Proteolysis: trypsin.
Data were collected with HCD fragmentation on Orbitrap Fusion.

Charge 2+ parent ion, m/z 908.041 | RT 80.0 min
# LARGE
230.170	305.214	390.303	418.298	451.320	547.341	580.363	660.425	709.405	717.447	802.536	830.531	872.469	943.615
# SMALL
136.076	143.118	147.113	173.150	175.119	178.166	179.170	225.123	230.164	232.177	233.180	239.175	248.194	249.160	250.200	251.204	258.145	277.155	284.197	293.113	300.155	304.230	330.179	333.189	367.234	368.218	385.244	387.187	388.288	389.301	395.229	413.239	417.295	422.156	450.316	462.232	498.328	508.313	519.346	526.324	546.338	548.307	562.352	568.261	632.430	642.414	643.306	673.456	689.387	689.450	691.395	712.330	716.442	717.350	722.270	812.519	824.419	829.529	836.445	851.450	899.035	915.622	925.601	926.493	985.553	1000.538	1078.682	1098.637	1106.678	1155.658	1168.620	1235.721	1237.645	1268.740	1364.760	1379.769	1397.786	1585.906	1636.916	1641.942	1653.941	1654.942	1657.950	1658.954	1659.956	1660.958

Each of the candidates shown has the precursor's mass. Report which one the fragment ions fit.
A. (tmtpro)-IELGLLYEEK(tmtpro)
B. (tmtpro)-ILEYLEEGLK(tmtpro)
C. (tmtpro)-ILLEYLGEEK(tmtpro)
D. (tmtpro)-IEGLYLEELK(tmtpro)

A - (tmtpro)-IELGLLYEEK(tmtpro).

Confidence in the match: 99%
Assignments: immonium Y (136.076), LY-CO internal (249.160), LY internal (277.155), LGL internal (284.197), YE internal (293.113), ELG internal (300.155), intact tag (305.214), a1 (390.303), ELGL internal (413.239), b1 (418.298), YEE internal (422.156), y1 (451.320), a2 (519.346), b2 (547.341), y2-H2O (562.352), y2 (580.363), a3 (632.430), b3-H2O (642.414), b3 (660.425), a4 (689.450), y3-H2O (691.395), y3 (709.405), b4 (717.447), a5 (802.536), b5-H2O (812.519), b5 (830.531), y4 (872.469), p-H2O++ (899.035), a6 (915.622), b6-H2O (925.601), b6 (943.615), y5 (985.553), a7 (1078.682), y6 (1098.637), b7 (1106.678), y7 (1155.658), b8 (1235.721), y8 (1268.740), b9 (1364.760), y9-H2O (1379.769), y9 (1397.786)